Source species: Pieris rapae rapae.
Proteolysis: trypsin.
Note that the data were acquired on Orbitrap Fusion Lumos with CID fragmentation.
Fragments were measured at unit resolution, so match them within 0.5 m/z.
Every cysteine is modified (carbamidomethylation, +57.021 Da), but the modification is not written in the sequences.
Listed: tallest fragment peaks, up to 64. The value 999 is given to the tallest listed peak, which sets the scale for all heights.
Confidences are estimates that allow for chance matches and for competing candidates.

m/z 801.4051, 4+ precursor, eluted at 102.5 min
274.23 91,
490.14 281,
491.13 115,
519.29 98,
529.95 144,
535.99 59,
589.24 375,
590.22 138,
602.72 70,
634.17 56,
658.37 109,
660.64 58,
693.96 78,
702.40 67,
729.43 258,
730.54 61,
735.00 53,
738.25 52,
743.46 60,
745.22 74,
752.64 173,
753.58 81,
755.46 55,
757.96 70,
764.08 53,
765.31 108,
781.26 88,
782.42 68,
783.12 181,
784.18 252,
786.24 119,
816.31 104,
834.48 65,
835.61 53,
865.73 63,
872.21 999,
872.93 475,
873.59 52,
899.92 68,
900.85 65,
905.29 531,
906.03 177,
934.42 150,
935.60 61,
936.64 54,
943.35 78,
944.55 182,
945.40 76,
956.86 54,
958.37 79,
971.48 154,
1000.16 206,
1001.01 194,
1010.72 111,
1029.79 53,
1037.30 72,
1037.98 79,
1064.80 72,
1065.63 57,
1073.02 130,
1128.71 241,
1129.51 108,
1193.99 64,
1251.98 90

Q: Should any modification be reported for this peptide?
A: No, none.

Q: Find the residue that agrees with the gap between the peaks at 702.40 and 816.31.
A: It works out to 113.91, which fits asparagine (N) (residue mass 114.04).

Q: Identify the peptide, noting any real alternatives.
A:
1. SNRFEPDLVADAAEQELIKEMNLVSEVR [99%]

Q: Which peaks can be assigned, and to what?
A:
mz,ion
274.23,y2
490.14,y4
491.13,y4+i
529.95,b9^2
589.24,y5
590.22,y5+i
602.72,y10^2
634.17,b5
658.37,b12^2
693.96,b13^2
702.40,y6
752.64,b20^3
816.31,y7
872.21,b23^3
905.29,b24^3
934.42,b17-H2O^2 or b25^3
944.55,y16^2
1000.16,b18^2
1073.02,y19^2
1128.71,b20^2
1193.99,b21^2

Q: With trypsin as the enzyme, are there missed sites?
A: The enzyme failed to cut after R3 and K19, giving a count of 2.

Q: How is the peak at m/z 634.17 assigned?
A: The m/z 634.17 peak is b5, meaning the first 5 residues (SNRFE), charge 1+.